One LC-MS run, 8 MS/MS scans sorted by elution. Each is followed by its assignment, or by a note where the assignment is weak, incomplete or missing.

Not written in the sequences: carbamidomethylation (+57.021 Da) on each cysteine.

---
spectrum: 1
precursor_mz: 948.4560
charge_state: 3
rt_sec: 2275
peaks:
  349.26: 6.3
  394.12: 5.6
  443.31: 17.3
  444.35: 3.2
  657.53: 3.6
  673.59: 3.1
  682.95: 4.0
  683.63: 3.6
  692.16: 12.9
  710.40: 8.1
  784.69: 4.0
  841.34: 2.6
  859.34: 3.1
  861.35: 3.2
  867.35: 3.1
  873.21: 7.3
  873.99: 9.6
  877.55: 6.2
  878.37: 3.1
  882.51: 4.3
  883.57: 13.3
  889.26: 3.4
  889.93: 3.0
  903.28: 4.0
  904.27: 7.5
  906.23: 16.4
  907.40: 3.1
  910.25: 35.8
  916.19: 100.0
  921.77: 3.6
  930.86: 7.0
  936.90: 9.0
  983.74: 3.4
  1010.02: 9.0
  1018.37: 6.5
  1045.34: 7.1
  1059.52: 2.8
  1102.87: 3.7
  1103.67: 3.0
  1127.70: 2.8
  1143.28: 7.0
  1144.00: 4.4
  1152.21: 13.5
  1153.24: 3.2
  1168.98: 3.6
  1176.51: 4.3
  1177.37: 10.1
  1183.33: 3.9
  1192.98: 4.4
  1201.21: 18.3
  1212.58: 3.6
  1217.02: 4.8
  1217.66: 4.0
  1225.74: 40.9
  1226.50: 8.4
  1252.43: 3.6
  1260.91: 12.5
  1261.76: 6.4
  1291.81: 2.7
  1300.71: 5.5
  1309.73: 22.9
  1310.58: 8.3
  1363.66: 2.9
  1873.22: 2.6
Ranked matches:
* KPPAPPS(+79.97)PVQSQSPSTNWS(+79.97)PAVPAKK (40%)
* KPPAPPSPVQSQS(+79.97)PSTNWS(+79.97)PAVPAKK (25%)
* KPPAPPS(+79.97)PVQSQS(+79.97)PSTNWSPAVPAKK (10%)
* KPPAPPSPVQS(+79.97)QSPSTNWS(+79.97)PAVPAKK (10%)
The doubt is over which residue is modified.
Fragment annotation for the leading candidate: {"443.31": "y4", "710.40": "y7", "877.55": "y8", "1225.74": "y22++", "1309.73": "y24++", "906.23": "y25+++", "394.12": "b4", "1201.21": "b22++", "859.34": "y8-H2O", "873.99": "y16-H2O++", "1176.51": "y22-H3PO4++", "657.53": "b7-H3PO4", "1363.66": "b13-H2O", "1018.37": "b19-H3PO4++", "1102.87": "b21-H3PO4++", "1152.21": "b22-H3PO4++", "1177.37": "y10 or y21++", "1260.91": "y23++ or y24-H3PO4++", "916.19": "p-H3PO4+++", "444.35": "y4 13C", "878.37": "y8 13C"}

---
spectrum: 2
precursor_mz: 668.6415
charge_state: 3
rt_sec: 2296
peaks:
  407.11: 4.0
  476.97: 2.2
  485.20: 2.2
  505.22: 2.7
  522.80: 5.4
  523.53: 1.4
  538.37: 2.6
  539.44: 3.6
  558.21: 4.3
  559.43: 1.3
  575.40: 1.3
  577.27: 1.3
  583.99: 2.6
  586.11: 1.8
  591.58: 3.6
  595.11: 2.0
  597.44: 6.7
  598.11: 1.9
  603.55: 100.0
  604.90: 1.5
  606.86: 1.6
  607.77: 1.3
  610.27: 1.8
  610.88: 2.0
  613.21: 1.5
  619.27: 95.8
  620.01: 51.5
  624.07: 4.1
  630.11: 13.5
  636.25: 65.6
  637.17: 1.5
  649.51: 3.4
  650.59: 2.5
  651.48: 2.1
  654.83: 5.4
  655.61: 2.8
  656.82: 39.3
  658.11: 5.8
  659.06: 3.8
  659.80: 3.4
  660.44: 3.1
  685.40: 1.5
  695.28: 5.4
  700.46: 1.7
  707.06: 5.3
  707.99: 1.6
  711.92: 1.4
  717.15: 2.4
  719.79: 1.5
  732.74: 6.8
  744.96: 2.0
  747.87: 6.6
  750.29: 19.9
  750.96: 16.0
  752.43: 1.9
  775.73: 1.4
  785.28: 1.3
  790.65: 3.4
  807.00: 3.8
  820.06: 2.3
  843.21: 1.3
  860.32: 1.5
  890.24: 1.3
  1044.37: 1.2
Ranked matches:
* S(+79.97)S(+79.97)GLSTPVAPSAGHLAHVR (95%)
Modifications: phosphorylation on S1 and phosphorylation on S2
Formula: C79H132N26O31P2
Cleavages seen: 5 of 18
Protein match: KN motif and ankyrin repeat domain-containing protein 2 (Kank2, Q8BX02)
Fragment annotation: {"522.80": "y10++", "558.21": "y11++", "707.06": "y14++", "750.29": "y15++", "807.00": "y16++", "505.22": "b4", "407.11": "b4-H3PO4", "636.25": "p-H3PO4+++"}

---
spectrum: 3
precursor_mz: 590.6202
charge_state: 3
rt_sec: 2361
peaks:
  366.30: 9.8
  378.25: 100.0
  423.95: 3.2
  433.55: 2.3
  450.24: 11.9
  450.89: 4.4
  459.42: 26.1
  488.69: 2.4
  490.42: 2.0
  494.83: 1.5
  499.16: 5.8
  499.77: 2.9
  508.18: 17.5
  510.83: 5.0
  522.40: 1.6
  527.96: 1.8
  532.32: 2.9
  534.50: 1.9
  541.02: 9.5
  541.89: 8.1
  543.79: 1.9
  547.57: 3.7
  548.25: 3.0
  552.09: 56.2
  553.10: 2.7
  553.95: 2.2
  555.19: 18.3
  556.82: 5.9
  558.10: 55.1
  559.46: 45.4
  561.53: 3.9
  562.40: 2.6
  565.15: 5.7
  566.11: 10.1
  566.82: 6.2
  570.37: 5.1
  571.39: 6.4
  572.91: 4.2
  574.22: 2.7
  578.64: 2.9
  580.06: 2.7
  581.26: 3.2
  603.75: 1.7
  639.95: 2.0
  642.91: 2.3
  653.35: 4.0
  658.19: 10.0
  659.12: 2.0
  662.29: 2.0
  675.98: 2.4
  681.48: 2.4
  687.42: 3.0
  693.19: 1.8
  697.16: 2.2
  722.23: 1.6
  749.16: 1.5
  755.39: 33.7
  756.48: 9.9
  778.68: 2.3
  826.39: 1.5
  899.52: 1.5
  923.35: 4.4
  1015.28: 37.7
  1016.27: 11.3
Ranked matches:
* RNQSS(+79.97)PPPAPPLCLR (75%)
* RNQS(+79.97)SPPPAPPLCLR (20%)
The doubt is over which residue is modified.
Protein match: WD repeat-containing protein 62 (Wdr62, Q3U3T8)
Fragment annotation for the leading candidate: {"658.19": "y5", "755.39": "y6", "378.25": "y6++", "923.35": "y8", "510.83": "y9++", "559.46": "y10++", "642.91": "y11++", "1015.28": "b9", "508.18": "b9++", "555.19": "b5-H3PO4", "459.42": "b9-H3PO4++", "558.10": "p-H3PO4+++", "659.12": "y5 13C", "756.48": "y6 13C", "1016.27": "b9 13C"}

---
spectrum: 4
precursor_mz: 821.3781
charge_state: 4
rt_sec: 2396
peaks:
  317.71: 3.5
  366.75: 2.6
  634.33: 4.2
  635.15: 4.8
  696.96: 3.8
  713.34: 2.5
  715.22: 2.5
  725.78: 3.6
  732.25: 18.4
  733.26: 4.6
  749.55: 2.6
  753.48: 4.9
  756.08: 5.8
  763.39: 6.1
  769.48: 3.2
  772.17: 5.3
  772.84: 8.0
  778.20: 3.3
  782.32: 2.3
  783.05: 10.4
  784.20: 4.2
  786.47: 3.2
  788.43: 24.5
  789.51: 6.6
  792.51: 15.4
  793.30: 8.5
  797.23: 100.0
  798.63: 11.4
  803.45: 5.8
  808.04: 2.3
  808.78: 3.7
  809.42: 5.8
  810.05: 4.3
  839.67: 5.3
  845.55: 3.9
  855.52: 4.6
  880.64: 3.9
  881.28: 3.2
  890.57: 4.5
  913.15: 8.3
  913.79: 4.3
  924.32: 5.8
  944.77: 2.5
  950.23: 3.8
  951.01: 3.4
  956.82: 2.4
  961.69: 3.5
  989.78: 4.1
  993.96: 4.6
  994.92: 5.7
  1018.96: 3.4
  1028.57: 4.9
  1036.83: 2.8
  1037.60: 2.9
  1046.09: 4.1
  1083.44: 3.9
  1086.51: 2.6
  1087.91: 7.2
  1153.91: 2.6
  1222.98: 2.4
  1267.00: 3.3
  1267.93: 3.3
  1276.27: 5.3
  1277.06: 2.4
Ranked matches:
* S(+79.97)SELEGDTITLKPRPSADLTNSSAPS(+79.97)PSHK (35%)
* SS(+79.97)ELEGDTITLKPRPSADLTNSSAPS(+79.97)PSHK (30%)
* S(+79.97)SELEGDTITLKPRPSADLTNSSAPSPS(+79.97)HK (5%)
* SS(+79.97)ELEGDTITLKPRPSADLTNSSAPSPS(+79.97)HK (5%)
The doubt is over which residue is modified.
Fragment annotation for the leading candidate: {"635.15": "y5", "732.25": "y6", "803.45": "y7", "798.63": "b22+++", "634.33": "y6-H3PO4", "792.51": "y8-H3PO4", "881.28": "b8-H2O", "797.23": "p-H3PO4++++", "733.26": "y6 13C"}

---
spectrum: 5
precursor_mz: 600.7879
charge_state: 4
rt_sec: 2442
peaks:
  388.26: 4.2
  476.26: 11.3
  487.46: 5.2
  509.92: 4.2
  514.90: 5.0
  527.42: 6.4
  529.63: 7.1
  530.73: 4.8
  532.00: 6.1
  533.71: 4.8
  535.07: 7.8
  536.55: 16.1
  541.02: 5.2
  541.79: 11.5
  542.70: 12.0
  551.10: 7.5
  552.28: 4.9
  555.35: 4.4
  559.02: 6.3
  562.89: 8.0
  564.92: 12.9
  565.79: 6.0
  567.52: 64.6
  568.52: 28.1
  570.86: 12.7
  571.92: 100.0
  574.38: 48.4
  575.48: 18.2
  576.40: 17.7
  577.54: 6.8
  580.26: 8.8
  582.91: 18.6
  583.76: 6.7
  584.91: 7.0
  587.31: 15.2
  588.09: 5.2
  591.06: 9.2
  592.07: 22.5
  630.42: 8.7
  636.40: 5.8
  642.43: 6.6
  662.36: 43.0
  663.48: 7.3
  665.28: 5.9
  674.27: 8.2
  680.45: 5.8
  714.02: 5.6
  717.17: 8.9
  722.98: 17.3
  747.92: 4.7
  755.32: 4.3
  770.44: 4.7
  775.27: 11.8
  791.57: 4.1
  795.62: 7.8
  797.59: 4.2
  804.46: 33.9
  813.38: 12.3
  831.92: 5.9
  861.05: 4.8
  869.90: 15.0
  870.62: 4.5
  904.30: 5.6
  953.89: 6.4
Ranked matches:
* GRLPNNSS(+79.97)RPST(+79.97)PTISVLESK (25%)
* GRLPNNS(+79.97)SRPST(+79.97)PTISVLESK (25%)
* GRLPNNSS(+79.97)RPS(+79.97)TPTISVLESK (15%)
* GRLPNNS(+79.97)SRPS(+79.97)TPTISVLESK (10%)
The doubt is over which residue is modified.
Fragment annotation for the leading candidate: {"476.26": "y4", "662.36": "y6", "775.27": "y7", "747.92": "y13++", "813.38": "b14++", "542.70": "b14+++", "869.90": "b15++", "665.28": "b12-H3PO4++", "714.02": "b13-H3PO4++", "804.46": "b14-H2O++", "580.26": "b10++ or b15+++", "663.48": "y6 13C"}

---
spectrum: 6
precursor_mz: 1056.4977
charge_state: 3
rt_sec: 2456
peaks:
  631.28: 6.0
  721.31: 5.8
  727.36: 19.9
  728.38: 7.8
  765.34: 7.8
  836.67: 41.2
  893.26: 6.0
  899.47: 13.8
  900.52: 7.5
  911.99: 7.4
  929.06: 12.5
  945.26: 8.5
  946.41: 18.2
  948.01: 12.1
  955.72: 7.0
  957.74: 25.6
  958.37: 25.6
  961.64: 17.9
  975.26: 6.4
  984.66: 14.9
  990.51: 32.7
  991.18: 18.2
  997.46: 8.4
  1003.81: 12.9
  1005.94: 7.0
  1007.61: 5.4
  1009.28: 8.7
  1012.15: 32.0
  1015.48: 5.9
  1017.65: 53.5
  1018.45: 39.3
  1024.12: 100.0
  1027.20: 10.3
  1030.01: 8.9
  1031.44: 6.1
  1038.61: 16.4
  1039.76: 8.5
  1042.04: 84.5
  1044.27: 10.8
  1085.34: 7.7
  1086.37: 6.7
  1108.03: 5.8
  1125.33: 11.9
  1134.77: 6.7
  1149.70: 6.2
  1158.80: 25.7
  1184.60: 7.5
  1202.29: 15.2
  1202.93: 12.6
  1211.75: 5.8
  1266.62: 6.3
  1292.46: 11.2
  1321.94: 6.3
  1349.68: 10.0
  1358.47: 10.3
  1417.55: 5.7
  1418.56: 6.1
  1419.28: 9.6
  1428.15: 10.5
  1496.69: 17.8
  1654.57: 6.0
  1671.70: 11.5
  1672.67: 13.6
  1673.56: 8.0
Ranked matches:
* TPSS(+79.97)PSKSPASFEIPASTTEADGDGLNKPAK (40%)
* T(+79.97)PSSPSKSPASFEIPASTTEADGDGLNKPAK (25%)
* TPS(+79.97)SPSKSPASFEIPASTTEADGDGLNKPAK (10%)
* TPSSPS(+79.97)KSPASFEIPASTTEADGDGLNKPAK (5%)
The doubt is over which residue is modified.
Protein match: Transforming acidic coiled-coil-containing protein 2 (Tacc2, Q9JJG0)
Fragment annotation for the leading candidate: {"727.36": "y7", "899.47": "y9", "1085.34": "y11", "1671.70": "y17", "836.67": "y17++", "893.26": "y18++", "957.74": "y19++", "1158.80": "y23++", "1202.29": "y24++", "1358.47": "y27++", "961.64": "y28+++", "765.34": "b7", "1496.69": "b14", "1042.04": "b20++", "997.46": "y10-NH3", "1149.70": "y23-H2O++", "975.26": "b30-H3PO4+++", "990.51": "y29+++ or y30-H3PO4+++", "1024.12": "p-H3PO4+++", "728.38": "y7 13C", "900.52": "y9 13C", "1672.67": "y17 13C"}

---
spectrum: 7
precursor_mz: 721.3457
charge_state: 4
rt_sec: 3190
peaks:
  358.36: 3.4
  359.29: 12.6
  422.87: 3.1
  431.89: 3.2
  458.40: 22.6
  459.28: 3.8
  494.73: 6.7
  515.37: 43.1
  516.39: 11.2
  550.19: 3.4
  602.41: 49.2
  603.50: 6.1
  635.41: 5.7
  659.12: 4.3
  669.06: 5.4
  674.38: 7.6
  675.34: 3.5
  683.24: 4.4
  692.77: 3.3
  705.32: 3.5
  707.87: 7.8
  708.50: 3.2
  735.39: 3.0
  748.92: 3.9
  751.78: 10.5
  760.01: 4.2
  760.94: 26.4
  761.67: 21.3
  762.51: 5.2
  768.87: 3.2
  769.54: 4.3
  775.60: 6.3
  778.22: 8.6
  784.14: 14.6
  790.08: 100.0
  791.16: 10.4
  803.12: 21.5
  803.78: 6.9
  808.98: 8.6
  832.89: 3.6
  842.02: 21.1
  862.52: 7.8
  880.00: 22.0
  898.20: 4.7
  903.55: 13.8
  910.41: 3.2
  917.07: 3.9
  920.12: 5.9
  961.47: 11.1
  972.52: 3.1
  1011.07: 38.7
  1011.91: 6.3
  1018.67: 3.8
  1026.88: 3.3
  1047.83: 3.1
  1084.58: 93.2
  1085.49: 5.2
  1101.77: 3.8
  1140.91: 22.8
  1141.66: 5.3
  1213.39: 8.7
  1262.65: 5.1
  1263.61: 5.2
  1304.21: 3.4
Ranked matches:
* DKDDQEWESTS(+79.97)PPKPTVFISGVIAR (70%)
* DKDDQEWES(+79.97)TSPPKPTVFISGVIAR (15%)
* DKDDQEWEST(+79.97)SPPKPTVFISGVIAR (5%)
The doubt is over which residue is modified.
Protein match: Death-associated protein 1 (Dap, Q91XC8)
Fragment annotation for the leading candidate: {"359.29": "y3", "458.40": "y4", "515.37": "y5", "602.41": "y6", "358.36": "y7++", "431.89": "y8++", "961.47": "b16++", "1011.07": "b17++", "1084.58": "b18++", "790.08": "b20+++", "880.00": "b23+++", "903.55": "b24+++", "1140.91": "b19++ or y20++", "1213.39": "b21++ or b22-H3PO4++", "516.39": "y5 13C", "603.50": "y6 13C"}

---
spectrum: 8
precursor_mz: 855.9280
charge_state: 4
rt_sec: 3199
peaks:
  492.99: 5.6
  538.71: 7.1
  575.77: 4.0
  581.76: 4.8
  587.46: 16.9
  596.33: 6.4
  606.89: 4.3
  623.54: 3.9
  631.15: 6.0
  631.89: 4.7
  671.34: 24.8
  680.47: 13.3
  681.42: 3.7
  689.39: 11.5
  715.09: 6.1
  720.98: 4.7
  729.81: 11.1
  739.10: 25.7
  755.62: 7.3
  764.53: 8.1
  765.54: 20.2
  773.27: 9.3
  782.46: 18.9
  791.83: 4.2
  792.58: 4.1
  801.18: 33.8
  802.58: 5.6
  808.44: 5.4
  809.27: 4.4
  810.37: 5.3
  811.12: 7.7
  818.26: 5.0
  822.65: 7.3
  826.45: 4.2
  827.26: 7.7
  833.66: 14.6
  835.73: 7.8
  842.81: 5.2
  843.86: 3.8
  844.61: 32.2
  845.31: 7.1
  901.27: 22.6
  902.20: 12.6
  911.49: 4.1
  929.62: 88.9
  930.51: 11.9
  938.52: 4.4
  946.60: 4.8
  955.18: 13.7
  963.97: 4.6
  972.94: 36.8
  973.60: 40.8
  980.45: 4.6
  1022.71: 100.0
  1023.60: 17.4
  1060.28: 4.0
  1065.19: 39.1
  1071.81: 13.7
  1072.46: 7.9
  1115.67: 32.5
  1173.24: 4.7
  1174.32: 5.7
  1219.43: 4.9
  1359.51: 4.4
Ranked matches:
* EVSSRPST(+79.97)PGLSVVSGISATSEDIPNKIEDLR (35%)
* EVSSRPS(+79.97)TPGLSVVSGISATSEDIPNKIEDLR (20%)
* EVSS(+79.97)RPSTPGLSVVSGISATSEDIPNKIEDLR (20%)
* EVS(+79.97)SRPSTPGLSVVSGISATSEDIPNKIEDLR (20%)
The doubt is over which residue is modified.
Protein match: GTPase-activating protein and VPS9 domain-containing protein 1 (Gapvd1, Q6PAR5)
Fragment annotation for the leading candidate: {"773.27": "y6", "671.34": "y11++", "765.54": "y13++", "844.61": "y15++", "901.27": "y16++", "929.62": "y17++", "972.94": "y18++", "1022.71": "y19++", "1115.67": "y21++", "955.18": "y27+++", "1065.19": "y30+++", "689.39": "b13++", "739.10": "b14++", "782.46": "b15++", "811.12": "b16++", "946.60": "b19++", "826.45": "b8-H3PO4", "980.45": "b10-H3PO4", "587.46": "b11-H2O++", "801.18": "y14++ or y23+++"}

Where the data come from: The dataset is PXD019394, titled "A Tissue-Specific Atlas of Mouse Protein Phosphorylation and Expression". The material is from Mus musculus. Sample details: run type: fraction series; material: testis; extract: phosphopeptides, SCX-IMAC enrichment; fraction: 10. For digestion, trypsin was used. How were the spectra acquired? On LTQ Orbitrap, using CID. Low-resolution MS/MS; allow 0.5 m/z on fragment masses.